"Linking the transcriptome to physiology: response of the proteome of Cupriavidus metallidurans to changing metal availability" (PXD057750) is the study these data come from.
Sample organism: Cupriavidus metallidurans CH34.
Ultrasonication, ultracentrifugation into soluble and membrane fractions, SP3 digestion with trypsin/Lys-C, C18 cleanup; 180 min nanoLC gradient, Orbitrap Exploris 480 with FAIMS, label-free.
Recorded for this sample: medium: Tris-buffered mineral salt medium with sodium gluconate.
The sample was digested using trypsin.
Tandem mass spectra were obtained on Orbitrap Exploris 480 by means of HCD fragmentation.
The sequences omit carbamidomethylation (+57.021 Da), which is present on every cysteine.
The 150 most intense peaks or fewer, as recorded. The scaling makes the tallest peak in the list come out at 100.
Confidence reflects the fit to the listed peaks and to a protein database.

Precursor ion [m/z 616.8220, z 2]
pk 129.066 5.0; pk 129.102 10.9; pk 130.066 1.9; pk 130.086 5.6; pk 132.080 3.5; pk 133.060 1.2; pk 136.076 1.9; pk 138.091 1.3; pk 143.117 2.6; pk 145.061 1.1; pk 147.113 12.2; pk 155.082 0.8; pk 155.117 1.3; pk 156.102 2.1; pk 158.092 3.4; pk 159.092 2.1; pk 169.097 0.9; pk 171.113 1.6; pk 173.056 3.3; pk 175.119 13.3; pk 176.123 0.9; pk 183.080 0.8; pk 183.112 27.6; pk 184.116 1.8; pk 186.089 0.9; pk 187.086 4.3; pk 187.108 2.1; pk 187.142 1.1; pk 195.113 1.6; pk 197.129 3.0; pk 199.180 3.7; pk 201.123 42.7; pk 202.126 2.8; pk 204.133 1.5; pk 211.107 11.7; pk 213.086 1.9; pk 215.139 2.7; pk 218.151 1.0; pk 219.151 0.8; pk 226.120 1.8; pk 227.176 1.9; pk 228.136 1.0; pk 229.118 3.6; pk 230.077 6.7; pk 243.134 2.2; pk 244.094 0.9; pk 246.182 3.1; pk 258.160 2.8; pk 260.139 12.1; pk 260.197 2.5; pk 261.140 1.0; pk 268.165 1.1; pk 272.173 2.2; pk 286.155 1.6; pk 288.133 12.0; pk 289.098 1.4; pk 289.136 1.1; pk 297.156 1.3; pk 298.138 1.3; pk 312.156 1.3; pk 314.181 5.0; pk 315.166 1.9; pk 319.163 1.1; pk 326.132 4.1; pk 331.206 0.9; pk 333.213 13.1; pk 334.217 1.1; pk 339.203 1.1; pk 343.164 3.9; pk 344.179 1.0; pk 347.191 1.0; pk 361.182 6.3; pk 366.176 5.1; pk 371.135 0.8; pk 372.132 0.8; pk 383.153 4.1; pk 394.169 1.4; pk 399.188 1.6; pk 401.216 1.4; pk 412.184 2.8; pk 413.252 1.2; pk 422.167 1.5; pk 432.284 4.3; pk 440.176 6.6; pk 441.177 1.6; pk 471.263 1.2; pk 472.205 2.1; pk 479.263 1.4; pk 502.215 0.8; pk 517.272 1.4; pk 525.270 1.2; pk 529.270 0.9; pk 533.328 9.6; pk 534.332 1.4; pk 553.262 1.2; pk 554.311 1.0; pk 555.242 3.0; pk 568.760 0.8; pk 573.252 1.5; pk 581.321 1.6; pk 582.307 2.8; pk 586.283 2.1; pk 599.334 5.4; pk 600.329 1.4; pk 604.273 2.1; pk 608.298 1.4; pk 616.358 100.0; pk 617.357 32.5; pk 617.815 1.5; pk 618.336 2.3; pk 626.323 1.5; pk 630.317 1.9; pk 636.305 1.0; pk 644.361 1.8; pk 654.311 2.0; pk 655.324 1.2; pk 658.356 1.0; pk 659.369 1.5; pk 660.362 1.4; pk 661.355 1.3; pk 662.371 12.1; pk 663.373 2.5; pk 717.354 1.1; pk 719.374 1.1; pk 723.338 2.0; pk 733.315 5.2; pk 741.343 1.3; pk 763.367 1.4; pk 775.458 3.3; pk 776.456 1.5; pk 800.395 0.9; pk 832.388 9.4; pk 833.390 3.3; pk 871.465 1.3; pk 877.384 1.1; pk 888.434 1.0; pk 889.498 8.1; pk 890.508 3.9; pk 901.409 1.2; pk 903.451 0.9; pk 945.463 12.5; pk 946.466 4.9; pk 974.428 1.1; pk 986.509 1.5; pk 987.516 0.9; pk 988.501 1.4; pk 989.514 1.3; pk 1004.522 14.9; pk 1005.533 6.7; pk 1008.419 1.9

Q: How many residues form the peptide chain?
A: Residue count: 12.

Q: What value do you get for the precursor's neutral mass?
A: The m/z less the proton mass (1.00728), all multiplied by 2, is 1231.629 Da.

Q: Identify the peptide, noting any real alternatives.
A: {"EVDGGLETVSVK": 0.99}

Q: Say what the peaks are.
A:
- y1+, 147.11
- y2+, 246.18
- y3+, 333.21
- y4+, 432.28
- y5+, 533.33
- y6+, 662.37
- y7+, 775.46
- y9+, 889.50
- y10+, 1004.52
- b2+, 229.12
- y1-H2O+, 129.10
- y1-NH3+, 130.09
- y6-H2O+, 644.36
- y10-H2O+, 986.51
- b2-H2O+, 211.11
- b3-H2O+, 326.13
- b4-H2O+, 383.15
- b5-H2O+, 440.18
- b6-H2O+, 553.26
- a2+, 201.12
- internal GGL, 228.14
- internal DGG, 230.08
- internal LET, 344.18
- a2+ isotope, 202.13
- y3+ isotope, 334.22
- b5-H2O+ isotope, 441.18
- y5+ isotope, 534.33
- y6+ isotope, 663.37
- y7+ isotope, 776.46
- y9+ isotope, 890.51
- y10-H2O+ isotope, 987.52
- y10+ isotope, 1005.53

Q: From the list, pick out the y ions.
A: y1, y2, y3, y4, y5, y6, y7, y9 and y10.

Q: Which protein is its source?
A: Electron transfer flavoprotein subunit beta (etfB, Q1LBU8), residues 158 to 169.

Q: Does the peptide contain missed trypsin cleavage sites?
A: None.

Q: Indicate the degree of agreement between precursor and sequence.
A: Error -0.1 ppm vs. calculated m/z 616.8221.